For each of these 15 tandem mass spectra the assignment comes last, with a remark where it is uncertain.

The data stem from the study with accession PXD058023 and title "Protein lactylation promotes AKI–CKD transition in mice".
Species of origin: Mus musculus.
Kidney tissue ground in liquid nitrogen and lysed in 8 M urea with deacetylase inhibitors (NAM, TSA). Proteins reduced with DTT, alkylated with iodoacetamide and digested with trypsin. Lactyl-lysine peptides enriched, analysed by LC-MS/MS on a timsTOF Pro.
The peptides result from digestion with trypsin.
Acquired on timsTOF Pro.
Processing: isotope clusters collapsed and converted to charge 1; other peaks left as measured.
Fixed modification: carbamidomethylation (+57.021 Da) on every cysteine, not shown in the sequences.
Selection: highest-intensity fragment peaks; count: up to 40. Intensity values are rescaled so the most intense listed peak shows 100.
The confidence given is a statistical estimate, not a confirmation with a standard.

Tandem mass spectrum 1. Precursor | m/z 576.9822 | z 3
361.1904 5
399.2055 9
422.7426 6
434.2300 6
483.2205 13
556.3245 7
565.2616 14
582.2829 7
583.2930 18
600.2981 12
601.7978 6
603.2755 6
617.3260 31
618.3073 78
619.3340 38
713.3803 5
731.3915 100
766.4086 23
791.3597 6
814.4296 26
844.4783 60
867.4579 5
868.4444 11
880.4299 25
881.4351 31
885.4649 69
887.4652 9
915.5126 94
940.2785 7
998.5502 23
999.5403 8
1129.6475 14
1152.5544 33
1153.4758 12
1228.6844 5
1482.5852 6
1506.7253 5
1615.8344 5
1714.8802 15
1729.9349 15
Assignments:
ion	m/z
y5	618.3073
y6 +I	731.3915
y7 +L	844.4783
y7^2	422.7426
y8 +A	915.5126
y9 +K(+86.04)	1129.6475
b6	600.2981
b7 +K(+86.04)	814.4296
b8 +A	885.4649
b9 +L	998.5502
b10^2 +I	556.3245
y6-H2O	713.3803
b5-H2O	483.2205
b6-H2O	582.2829
b7-NH3^2	399.2055
b8-H2O	867.4579
b8-NH3	868.4444
b8-H2O^2	434.2300
Match: QAAETVK(+86.04)ALIDQEVK 40%
Precursor neutral mass: 1727.925 Da

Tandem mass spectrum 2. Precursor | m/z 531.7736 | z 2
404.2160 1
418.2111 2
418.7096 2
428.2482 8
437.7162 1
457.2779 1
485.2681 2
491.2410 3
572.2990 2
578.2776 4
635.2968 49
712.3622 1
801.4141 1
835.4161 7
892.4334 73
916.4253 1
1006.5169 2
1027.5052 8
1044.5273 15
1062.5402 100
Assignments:
ion	m/z
y4	404.2160
y5 +S	491.2410
y6 +S	578.2776
y7 +G	635.2968
y8 +K(+72.02)	835.4161
y8^2	418.2111
y9 +G	892.4334
b4	428.2482
b5 +G	485.2681
b6 +S	572.2990
b9 +SAA	801.4141
b10 +D	916.4253
y9-H2O^2	437.7162
b8-H2O	712.3622
a5	457.2779
p	1062.5402
Match: GIGK(+72.02)GSSAADK 90%
Molecular formula: C43H75N13O18
Precursor neutral mass: 1061.533 Da
Order not fixed by the main ion series: G1-I2

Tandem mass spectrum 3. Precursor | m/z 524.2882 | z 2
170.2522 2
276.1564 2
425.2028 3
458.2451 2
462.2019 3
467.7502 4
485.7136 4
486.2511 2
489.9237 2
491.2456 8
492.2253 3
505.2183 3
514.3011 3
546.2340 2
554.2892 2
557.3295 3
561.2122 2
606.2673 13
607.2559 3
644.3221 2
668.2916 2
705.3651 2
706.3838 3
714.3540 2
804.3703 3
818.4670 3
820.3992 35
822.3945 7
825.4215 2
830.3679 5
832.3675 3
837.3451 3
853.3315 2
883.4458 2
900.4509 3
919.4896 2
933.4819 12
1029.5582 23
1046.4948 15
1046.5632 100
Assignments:
ion	m/z
y2 +EK	276.1564
y4 +NT	491.2456
y5 +K(+86.04)	705.3651
y6 +L	818.4670
b5	557.3295
b8-H2O	883.4458
Match: GATLK(+86.04)NTEK 40%
Precursor neutral mass: 1046.562 Da

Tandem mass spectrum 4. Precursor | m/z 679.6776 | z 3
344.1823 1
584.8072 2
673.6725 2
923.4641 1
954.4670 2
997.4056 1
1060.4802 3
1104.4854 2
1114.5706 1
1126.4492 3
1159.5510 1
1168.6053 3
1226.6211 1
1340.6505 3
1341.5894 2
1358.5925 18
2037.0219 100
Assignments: none made
Match: no confident match
Precursor neutral mass: 2036.011 Da

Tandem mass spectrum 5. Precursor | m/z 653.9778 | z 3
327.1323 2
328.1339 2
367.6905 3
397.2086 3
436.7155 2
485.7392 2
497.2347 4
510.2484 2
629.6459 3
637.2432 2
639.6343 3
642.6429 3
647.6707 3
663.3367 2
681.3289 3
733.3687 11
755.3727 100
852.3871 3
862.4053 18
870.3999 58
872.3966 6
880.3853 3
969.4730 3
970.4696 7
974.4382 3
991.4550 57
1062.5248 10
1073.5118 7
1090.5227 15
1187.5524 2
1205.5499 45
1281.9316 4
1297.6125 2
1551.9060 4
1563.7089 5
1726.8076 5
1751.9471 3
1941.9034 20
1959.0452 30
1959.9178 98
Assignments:
ion	m/z
y3 +YSK	397.2086
y6 +PNF	755.3727
y7 +D	870.3999
y8 +V	969.4730
b5	733.3687
b6 +E	862.4053
b7 +E	991.4550
b8 +V	1090.5227
b9 +D	1205.5499
b12 +PNF	1563.7089
y7-H2O	852.3871
a8	1062.5248
p	1959.9178
int(DPN)	327.1323
Match: YFHK(+86.04)AEEVDPNFYSK 85%
Molecular formula: C92H126N20O28
Precursor neutral mass: 1958.912 Da
Order not fixed by the main ion series: Y1-A5, P10-F12, Y13-K15

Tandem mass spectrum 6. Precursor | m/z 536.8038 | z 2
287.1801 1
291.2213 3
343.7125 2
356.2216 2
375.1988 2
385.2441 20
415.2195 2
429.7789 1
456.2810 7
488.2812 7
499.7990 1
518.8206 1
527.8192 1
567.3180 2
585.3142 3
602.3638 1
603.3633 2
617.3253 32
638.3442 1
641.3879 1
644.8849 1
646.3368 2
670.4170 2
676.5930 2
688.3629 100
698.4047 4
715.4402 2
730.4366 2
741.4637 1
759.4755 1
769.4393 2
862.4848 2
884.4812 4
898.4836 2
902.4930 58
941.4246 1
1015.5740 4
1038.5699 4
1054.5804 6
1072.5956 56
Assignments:
ion	m/z
y3 +AER	375.1988
y4 +L	488.2812
y5 +E	617.3253
y6 +A	688.3629
y7 +K(+86.04)	902.4930
y8 +L	1015.5740
b3 +GLK(+86.04)	385.2441
b4 +A	456.2810
b5 +E	585.3142
b6 +L	698.4047
b7 +A	769.4393
b8 +E	898.4836
y7-H2O	884.4812
b5-H2O	567.3180
p	1072.5956
int(K(+86.04)AE)	415.2195
Match: GLK(+86.04)AELAER 90%
Molecular formula: C46H81N13O16
Precursor neutral mass: 1071.593 Da
Order not fixed by the main ion series: none

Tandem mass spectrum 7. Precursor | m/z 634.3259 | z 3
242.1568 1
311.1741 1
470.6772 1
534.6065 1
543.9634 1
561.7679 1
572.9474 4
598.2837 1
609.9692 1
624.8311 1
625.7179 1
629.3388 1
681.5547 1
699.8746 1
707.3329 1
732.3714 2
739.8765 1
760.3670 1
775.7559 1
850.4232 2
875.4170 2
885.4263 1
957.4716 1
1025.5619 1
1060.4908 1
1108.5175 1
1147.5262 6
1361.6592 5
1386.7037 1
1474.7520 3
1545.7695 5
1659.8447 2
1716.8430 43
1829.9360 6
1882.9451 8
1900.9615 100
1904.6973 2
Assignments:
ion	m/z
y6	760.3670
y8 +WN	1060.4908
y9 +S	1147.5262
y10 +K(+86.04)	1361.6592
y11 +L	1474.7520
y12 +A	1545.7695
y13 +N	1659.8447
y14 +G	1716.8430
y15 +I	1829.9360
y14-NH3^2	850.4232
p	1900.9615
Match: AIGNALK(+86.04)SWNETFHAR 90%
Molecular formula: C85H129N25O25
Precursor neutral mass: 1899.956 Da
Order not fixed by the main ion series: W9-N10, E11-R16

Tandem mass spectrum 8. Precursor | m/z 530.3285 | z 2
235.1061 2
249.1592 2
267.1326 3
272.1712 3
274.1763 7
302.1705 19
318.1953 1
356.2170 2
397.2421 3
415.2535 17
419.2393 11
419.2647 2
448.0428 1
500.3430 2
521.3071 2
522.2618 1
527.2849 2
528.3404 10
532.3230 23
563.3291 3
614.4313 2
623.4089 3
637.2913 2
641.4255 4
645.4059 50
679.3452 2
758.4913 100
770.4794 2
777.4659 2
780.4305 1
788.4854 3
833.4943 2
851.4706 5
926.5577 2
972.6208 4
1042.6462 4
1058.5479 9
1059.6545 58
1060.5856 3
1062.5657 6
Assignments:
ion	m/z
y2 +PR	272.1712
y3 +F	419.2393
y4 +L	532.3230
y5 +I	645.4059
y6 +L	758.4913
y7 +K(+86.04)	972.6208
b2 +SK(+86.04)	302.1705
b3 +L	415.2535
b4 +I	528.3404
b5 +L	641.4255
b6 +F	788.4854
b3-H2O	397.2421
b5-H2O	623.4089
b6-H2O	770.4794
a2	274.1763
a4	500.3430
p	1059.6545
Match: SK(+86.04)LILFPR 90%
Molecular formula: C51H86N12O12
Precursor neutral mass: 1058.642 Da
Order not fixed by the main ion series: P7-R8

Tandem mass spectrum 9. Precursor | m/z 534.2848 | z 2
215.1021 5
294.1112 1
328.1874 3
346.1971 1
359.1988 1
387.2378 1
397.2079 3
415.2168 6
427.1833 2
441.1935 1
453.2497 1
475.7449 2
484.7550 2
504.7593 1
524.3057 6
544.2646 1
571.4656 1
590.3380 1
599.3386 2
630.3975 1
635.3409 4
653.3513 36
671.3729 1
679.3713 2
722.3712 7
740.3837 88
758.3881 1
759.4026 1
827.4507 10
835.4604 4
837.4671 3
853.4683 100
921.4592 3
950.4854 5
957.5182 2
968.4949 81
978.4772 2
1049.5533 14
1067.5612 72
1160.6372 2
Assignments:
ion	m/z
y3 +K(+86.04)YK	524.3057
y4 +E	653.3513
y5 +S	740.3837
y6 +L	853.4683
y7 +D	968.4949
y7^2	484.7550
b2 +VD	215.1021
b3 +L	328.1874
b4 +S	415.2168
b5 +E	544.2646
b6 +K(+86.04)	758.3881
b7 +Y	921.4592
y4-H2O	635.3409
y5-H2O	722.3712
y6-H2O	835.4604
y7-H2O	950.4854
y7-H2O^2	475.7449
b4-H2O	397.2079
p	1067.5612
Match: VDLSEK(+86.04)YK 90%
Molecular formula: C48H78N10O17
Precursor neutral mass: 1066.555 Da
Order not fixed by the main ion series: none

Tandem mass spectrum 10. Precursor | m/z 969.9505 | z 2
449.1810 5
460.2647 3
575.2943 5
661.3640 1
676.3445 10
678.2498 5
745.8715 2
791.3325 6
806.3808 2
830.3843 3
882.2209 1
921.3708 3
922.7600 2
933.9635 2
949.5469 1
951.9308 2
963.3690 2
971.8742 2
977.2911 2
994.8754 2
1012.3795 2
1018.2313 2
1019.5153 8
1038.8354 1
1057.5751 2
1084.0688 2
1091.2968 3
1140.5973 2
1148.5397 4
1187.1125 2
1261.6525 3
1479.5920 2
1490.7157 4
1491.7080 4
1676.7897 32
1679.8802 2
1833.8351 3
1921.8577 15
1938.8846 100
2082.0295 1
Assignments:
ion	m/z
y3 +WVR	460.2647
y4 +D	575.2943
y5 +T	676.3445
y7 +K(+86.04)E	1019.5153
y8 +E	1148.5397
y9 +L	1261.6525
y11 +DN	1490.7157
y11^2	745.8715
y12 +W	1676.7897
b3 +DFW	449.1810
b5 +DN	678.2498
b6 +L	791.3325
y12-NH3^2	830.3843
p	1938.8846
y11 isotope	1491.7080
Match: DFWDNLEK(+86.04)ETDWVR 90%
Molecular formula: C88H123N21O29
Precursor neutral mass: 1937.886 Da
Order not fixed by the main ion series: D1-F2, D4-N5, K8-E9, W12-R14

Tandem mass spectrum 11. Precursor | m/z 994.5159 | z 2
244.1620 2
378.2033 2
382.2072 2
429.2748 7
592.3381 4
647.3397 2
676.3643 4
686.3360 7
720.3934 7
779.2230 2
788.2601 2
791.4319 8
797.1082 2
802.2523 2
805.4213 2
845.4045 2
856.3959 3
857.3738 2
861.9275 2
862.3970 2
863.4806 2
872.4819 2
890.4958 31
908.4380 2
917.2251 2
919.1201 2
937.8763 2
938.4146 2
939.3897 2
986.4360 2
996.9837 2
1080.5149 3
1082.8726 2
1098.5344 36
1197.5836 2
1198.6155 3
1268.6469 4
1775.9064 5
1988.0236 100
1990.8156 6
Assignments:
ion	m/z
y2 +PK	244.1620
y6	686.3360
y10	1098.5344
y11 +V	1197.5836
y12 +A	1268.6469
b3 +TIK(+86.04)	429.2748
b4 +Y	592.3381
b5 +Q	720.3934
b6 +A	791.4319
b7 +V	890.4958
y10-H2O	1080.5149
b7-H2O	872.4819
p	1988.0236
int(K(+86.04)Y)	378.2033
Match: TIK(+86.04)YQAVPSEVPSEEPK 40%
Precursor neutral mass: 1987.017 Da

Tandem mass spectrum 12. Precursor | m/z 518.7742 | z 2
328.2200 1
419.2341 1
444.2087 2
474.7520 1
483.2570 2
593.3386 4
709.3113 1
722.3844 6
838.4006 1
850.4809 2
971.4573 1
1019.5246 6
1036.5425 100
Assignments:
ion	m/z
y4	593.3386
y5 +E	722.3844
y6 +K	850.4809
y7^2 +D	483.2570
b4	444.2087
p	1036.5425
Match: ADKEK(+86.04)GFR 40%
Precursor neutral mass: 1035.534 Da

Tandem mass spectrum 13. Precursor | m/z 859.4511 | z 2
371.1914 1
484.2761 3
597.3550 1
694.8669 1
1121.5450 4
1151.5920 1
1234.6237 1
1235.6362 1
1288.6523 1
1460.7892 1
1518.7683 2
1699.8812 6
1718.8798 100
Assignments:
ion	m/z
y9	1121.5450
y10 +L	1234.6237
y12 +LI	1460.7892
b3 +QEL	371.1914
b4 +I	484.2761
b5 +L	597.3550
y10 isotope	1235.6362
Match: QELILSNSEDK(+86.04)SIR 35%
Precursor neutral mass: 1716.888 Da

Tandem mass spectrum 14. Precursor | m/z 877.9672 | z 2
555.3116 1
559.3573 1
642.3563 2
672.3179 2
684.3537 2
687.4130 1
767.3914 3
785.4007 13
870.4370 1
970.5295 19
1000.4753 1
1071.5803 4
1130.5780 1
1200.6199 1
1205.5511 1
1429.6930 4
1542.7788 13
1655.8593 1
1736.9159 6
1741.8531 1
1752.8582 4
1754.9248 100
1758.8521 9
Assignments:
ion	m/z
y4	559.3573
y5 +Q	687.4130
y8 +PEG	970.5295
y9 +T	1071.5803
y10 +E	1200.6199
y13 +GGD	1429.6930
y14 +I	1542.7788
y15 +L	1655.8593
b6	555.3116
b7 +E	684.3537
b8 +T	785.4007
b8-H2O	767.3914
p	1754.9248
Match: VLIGGDETPEGQK(+86.04)AVR 90%
Molecular formula: C75H127N21O27
Precursor neutral mass: 1753.920 Da
Order not fixed by the main ion series: G4-D6, P9-G11, K13-R16

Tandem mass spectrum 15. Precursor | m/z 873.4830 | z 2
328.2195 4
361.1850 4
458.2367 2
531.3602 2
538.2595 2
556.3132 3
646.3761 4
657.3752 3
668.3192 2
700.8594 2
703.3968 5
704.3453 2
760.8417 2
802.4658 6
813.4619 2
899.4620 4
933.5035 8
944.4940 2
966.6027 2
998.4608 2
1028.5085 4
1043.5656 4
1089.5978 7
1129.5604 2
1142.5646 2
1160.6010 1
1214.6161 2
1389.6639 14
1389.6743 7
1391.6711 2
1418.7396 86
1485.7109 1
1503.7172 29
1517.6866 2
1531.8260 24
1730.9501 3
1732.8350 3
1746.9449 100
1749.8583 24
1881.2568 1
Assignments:
ion	m/z
y5	646.3761
y6 +G	703.3968
y7 +V	802.4658
y8 +M	933.5035
y10 +GV	1089.5978
y13 +PMT	1418.7396
y14 +L	1531.8260
b3 +TLL	328.2195
b5 +PM	556.3132
b6 +T	657.3752
b8 +GV	813.4619
b9 +M	944.4940
b10 +V	1043.5656
y13-H2O^2	700.8594
Match: TLLPMTGVMVGDIGK(+86.04)K 80%; else TLLPMTGVMVGDIGKK(+86.04) 10%
Precursor neutral mass: 1744.951 Da